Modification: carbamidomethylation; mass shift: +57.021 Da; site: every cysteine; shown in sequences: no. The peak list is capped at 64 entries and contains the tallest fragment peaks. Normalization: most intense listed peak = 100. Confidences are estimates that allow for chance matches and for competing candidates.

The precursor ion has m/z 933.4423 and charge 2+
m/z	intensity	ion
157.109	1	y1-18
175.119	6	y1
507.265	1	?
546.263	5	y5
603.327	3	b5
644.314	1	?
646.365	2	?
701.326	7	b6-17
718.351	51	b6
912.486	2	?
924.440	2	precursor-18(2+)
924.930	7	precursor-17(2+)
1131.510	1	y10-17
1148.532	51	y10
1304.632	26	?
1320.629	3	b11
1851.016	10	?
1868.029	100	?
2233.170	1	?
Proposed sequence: RLFGEDPQFTEGQGER
Reliability: 90%
Close rivals: none in contention
Modified residues: none
Monoisotopic mass: 1864.8704 Da
Observed mass: 1864.870 Da
Order taken from the database: R1-E5, P7-E11, G12-E15

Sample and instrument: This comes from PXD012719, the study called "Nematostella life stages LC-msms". The sample originates from Nematostella vectensis. Protease for the digest: trypsin. Instrument of acquisition: Q Exactive. Multiply charged fragments may be listed at their singly charged m/z, since the data were charge-deconvoluted.